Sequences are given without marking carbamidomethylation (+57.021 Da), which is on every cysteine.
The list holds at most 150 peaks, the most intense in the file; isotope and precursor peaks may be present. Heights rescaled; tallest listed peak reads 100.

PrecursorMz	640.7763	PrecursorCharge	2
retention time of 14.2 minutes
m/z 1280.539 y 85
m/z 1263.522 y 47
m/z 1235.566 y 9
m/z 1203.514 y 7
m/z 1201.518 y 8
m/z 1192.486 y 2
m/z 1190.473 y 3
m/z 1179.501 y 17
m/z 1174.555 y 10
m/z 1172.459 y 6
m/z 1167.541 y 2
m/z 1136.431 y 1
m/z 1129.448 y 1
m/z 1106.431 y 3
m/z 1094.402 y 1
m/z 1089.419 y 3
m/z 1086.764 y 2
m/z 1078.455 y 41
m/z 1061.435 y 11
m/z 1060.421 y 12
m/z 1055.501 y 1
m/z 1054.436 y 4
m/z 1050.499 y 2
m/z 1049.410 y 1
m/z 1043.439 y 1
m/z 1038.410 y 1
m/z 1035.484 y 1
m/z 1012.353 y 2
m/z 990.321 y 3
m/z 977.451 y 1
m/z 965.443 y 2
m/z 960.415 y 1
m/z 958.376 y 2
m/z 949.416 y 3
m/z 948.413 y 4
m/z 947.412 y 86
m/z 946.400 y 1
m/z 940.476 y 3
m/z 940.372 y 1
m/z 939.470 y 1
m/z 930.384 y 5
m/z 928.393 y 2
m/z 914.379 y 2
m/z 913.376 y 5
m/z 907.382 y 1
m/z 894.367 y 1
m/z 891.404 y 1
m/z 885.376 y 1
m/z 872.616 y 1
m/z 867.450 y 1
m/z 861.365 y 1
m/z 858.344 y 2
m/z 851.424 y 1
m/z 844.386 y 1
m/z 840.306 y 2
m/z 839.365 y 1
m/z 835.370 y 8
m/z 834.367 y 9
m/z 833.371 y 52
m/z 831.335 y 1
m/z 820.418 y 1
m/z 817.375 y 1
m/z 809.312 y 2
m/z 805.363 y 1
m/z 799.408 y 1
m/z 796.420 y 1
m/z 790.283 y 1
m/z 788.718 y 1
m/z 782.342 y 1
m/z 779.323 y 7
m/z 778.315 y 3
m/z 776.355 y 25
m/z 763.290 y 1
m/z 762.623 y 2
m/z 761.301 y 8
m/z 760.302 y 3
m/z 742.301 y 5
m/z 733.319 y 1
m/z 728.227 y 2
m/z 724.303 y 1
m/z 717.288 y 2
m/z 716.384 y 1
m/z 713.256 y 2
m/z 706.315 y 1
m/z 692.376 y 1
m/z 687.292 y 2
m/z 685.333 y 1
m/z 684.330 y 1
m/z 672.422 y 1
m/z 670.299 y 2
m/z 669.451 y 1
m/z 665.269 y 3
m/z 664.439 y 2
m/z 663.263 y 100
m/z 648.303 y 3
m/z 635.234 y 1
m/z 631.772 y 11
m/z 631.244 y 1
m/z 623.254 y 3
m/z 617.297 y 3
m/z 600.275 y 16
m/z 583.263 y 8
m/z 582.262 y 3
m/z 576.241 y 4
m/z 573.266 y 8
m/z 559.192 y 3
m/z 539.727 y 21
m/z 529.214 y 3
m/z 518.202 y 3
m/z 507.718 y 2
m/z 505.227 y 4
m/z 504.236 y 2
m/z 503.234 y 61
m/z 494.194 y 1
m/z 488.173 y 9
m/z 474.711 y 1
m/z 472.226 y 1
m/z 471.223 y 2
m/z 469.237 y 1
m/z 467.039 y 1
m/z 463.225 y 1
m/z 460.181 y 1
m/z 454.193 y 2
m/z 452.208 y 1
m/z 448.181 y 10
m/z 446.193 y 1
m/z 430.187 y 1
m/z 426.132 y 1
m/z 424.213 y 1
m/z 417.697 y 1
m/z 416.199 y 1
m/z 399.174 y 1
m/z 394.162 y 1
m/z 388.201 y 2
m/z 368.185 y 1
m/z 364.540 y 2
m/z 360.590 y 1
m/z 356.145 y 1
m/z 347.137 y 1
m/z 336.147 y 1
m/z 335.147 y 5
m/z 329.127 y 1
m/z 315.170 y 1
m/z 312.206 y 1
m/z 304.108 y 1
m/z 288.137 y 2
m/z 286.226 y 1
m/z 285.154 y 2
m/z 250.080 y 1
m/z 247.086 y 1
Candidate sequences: {"TTMNGLCPACR": "99%"}
Mass error: -7.1 ppm; Matched intensity: 66%; Bond coverage: 9 of 10; From protein: CCR4-NOT transcription complex subunit 4 (PDIGIT_LOCUS3407, A0A9W4U5U1); Measured neutral mass: 1279.538 Da; Residues whose order the peaks leave open: P8-A9
Marked peaks:
- 663.26: y5
- 947.41: y8
- 1280.54: p
- 503.23: y4
- 833.37: y7
- 1078.46: y9
- 776.36: y6
- 539.73: y9^2
- 1179.50: y10
- 600.28: b6-H2O
- 631.77: p-H2O^2
- 448.18: b4
- 834.37: y7+i
- 488.17: b5-NH3
- 835.37: y7+2i
- 930.38: y8-NH3
- 335.15: y2
- 948.41: y8+i
- 1089.42: b10-NH3
- 760.30: b7-H2O
- 778.32: b7
- 949.42: y8+2i
- 1106.43: b10
- 928.39: b9-H2O
- 504.24: y4+i
- 285.15: int. NGL
- 858.34: b8-NH3
- 946.40: b9
- 329.13: int. CPA
- 336.15: y2+i
- 347.14: int. TMN

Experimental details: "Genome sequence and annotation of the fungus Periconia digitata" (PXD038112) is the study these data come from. Sample source (organism): Periconia digitata. Enzyme: trypsin. What were the spectra measured on? timsTOF Pro.